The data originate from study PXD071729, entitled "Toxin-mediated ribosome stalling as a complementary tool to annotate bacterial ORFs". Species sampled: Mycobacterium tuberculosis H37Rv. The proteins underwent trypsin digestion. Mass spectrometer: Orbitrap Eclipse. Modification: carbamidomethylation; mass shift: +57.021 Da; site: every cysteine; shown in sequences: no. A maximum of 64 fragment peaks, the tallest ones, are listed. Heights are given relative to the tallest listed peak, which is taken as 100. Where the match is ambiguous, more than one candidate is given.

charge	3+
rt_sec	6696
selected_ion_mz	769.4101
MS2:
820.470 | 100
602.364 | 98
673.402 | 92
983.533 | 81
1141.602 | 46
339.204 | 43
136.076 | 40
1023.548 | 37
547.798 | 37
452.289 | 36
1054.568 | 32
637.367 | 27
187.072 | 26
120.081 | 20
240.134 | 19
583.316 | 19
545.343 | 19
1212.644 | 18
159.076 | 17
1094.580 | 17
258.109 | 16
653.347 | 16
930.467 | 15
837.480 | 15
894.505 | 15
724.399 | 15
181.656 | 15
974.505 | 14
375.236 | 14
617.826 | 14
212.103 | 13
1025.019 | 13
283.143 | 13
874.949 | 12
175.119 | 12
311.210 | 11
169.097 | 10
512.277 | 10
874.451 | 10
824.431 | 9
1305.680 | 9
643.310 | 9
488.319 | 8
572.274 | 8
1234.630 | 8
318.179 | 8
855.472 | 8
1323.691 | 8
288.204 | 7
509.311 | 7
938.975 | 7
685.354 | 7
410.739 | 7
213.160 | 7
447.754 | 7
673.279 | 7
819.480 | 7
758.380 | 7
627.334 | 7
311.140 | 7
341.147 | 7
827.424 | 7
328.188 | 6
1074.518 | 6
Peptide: PAAVIGQSLGEAASAYFAGGLSLR - confident, 99%
Mods: none
Elemental formula: C103H164N28O32
Precursor error: +0.8 ppm
Share of listed intensity explained: 76%
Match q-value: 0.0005
Protein: Polyketide synthase Pks13 (pks13, I6X8D2)
Taxon: Mycobacterium tuberculosis
Precursor neutral mass: 2305.208 Da
Peaks accounted for: 120.081 immonium F, 136.076 immonium Y, 159.076 int AS, 169.097 b2, 175.119 y1, 187.072 int GE, 213.160 int VI, 240.134 b3, 258.109 int GEA, 283.143 int YF-CO, 288.204 y2, 311.140 int YF, 311.210 a4, 339.204 b4, 375.236 y3, 410.739 y8 2+, 452.289 b5, 488.319 y4, 509.311 b6, 545.343 y5, 602.364 y6, 637.367 b7, 673.402 y7, 724.399 b8, 819.480 b9-H2O, 820.470 y8, 837.480 b9, 894.505 b10, 983.533 y9, 1023.548 b11, 1054.568 y10, 1094.580 b12, 1141.602 y11, 1212.644 y12, 1234.630 b14-H2O, 1305.680 b15-H2O, 1323.691 b15